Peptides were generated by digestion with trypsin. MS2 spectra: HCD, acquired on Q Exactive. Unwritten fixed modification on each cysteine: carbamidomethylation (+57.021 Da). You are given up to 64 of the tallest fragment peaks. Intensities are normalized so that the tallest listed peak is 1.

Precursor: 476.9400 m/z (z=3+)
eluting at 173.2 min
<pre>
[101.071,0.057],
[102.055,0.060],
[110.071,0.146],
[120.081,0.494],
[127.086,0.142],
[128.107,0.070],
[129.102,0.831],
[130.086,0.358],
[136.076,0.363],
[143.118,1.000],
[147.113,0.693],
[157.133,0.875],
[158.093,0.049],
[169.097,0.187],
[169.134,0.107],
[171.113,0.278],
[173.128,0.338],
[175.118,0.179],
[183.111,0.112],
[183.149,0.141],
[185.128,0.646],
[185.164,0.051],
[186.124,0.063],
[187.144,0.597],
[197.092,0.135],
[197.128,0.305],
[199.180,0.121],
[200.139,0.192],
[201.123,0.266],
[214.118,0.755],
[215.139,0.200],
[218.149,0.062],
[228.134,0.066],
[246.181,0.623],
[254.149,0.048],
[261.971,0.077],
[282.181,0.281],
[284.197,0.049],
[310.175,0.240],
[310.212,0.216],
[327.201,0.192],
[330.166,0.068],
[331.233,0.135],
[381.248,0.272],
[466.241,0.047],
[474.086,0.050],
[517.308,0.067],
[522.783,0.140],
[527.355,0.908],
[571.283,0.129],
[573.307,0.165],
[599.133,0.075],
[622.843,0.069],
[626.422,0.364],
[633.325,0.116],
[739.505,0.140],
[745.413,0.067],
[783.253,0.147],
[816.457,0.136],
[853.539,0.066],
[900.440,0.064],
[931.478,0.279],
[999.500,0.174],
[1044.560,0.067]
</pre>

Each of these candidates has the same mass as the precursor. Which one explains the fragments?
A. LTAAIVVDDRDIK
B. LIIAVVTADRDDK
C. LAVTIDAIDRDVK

C, i.e. LAVTIDAIDRDVK.

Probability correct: 0.99
Ion assignments:
* 157.133 = a2
* 129.102 = y1-H2O
* 147.113 = y1
* 185.128 = b2
* 246.181 = y2
* 130.086 = y1-NH3
* 931.478 = y8
* 573.307 = y10^2+
* 522.783 = y9^2+
* 816.457 = y7
* 622.843 = y11^2+
* 330.166 = TID internal
* 745.413 = y6
* 517.308 = y4
* 1044.560 = y9
* 284.197 = b3
* 466.241 = y8^2+